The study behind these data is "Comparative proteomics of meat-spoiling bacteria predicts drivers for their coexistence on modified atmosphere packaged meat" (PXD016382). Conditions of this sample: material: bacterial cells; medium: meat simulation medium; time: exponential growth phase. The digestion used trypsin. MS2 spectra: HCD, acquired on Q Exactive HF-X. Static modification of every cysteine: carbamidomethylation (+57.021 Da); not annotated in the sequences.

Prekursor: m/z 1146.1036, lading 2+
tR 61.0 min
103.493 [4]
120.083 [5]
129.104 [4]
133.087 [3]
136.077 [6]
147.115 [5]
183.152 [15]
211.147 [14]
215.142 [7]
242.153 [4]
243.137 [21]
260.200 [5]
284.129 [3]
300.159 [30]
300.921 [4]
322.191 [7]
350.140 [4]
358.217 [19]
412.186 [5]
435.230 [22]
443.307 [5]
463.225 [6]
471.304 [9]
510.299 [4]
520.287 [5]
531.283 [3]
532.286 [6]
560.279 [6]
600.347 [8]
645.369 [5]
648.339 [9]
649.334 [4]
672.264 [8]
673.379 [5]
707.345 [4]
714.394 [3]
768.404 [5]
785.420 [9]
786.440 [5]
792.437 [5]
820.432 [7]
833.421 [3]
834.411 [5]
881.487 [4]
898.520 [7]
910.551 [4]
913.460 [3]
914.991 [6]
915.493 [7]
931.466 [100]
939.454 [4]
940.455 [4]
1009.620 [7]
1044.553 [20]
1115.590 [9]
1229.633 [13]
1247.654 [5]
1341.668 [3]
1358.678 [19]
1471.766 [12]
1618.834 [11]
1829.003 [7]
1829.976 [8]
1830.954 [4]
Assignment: IEGYPIFIENALPGEQMEIK
Probability: 99%
Modifications: none | Chemical formula: C105H163N23O32S | Monoisotopic mass: 2290.1555 Da | Precursor mass error: +16.2 ppm | Intensity explained: 75% | Order taken from the database: I1-E2, G14-Q16, M17-E18
Assigned peaks: 120.083 [Imm-F] | 129.104 [y(1)-H2O] | 136.077 [Imm-Y] | 147.115 [y(1)] | 183.152 [internal PI-CO] | 211.147 [internal PI] | 215.142 [a(2)] | 243.137 [b(2)] | 260.200 [y(2)] | 284.129 [internal PGE] | 300.159 [b(3)] | 350.140 [internal EGY] | 358.217 [internal PIF] | 412.186 [internal PGEQ] | 435.230 [a(4)] | 463.225 [b(4)] | 471.304 [internal PIFI] | 520.287 [y(4)] | 532.286 [a(5)] | 560.279 [b(5)] | 600.347 [internal PIFIE] | 714.394 [internal PIFIEN] | 792.437 [a(7)] | 820.432 [b(7)] | 834.411 [y(7)] | 913.460 [y(8)-H2O] | 914.991 [y(16)++] | 915.493 [y(16)++ isotope] | 931.466 [y(8)] | 1044.553 [y(9)] | 1115.590 [y(10)] | 1229.633 [y(11)] | 1247.654 [b(11)] | 1358.678 [y(12)] | 1471.766 [y(13)] | 1618.834 [y(14)]